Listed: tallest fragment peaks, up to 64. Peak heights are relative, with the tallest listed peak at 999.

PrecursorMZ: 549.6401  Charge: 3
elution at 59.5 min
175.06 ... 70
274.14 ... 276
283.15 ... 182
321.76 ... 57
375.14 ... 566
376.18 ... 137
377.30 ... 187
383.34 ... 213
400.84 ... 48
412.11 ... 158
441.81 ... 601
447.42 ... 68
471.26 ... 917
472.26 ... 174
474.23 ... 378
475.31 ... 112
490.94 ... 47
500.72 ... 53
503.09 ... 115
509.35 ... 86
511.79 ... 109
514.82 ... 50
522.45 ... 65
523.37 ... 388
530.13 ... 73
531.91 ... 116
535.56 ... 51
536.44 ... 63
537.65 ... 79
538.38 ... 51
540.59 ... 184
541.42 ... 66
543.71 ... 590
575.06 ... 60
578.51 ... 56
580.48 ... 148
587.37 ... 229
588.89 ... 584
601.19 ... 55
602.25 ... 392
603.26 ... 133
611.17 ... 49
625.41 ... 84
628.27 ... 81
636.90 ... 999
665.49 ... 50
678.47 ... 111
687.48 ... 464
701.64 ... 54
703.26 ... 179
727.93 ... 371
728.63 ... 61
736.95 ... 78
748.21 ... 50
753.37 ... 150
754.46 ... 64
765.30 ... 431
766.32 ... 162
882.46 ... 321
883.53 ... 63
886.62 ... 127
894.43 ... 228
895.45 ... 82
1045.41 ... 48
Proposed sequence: (tmt)-GLAPGQEYQVTVR
How sure: 0.99
Elemental formula: C70[13C]4H120N19[15N]O22; Bond coverage: 10 of 12; Order not shown by the fragments: G1-A3
Explained peaks: {"y1": 175.06, "y2": 274.14, "y3": 375.14, "y3 isotope": 376.18, "b6++": 377.30, "y6++": 383.34, "b7++": 441.81, "b3": 471.26, "b3 isotope": 472.26, "y4": 474.23, "y4 isotope": 475.31, "y8++": 511.79, "b8++": 523.37, "y9++": 540.59, "prec-H2O+++": 543.71, "b9++": 587.37, "y10++": 588.89, "y5": 602.25, "y5 isotope": 603.26, "b5": 625.41, "b10-H2O++ or b10-NH3++": 628.27, "b10++": 636.90, "b11-H2O++": 678.47, "b11++": 687.48, "b12-H2O++": 727.93, "b12++": 736.95, "b6": 753.37, "b6 isotope": 754.46, "y6": 765.30, "y6 isotope": 766.32, "b7": 882.46, "b7 isotope": 883.53, "y7": 894.43, "y7 isotope": 895.45, "b8": 1045.41}

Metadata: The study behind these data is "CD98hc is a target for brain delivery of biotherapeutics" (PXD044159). organism=Homo sapiens. Proteins were subjected to digestion with trypsin. Acquisition: CID on Orbitrap Fusion. Fragments were measured at unit resolution, so match them within 0.5 m/z.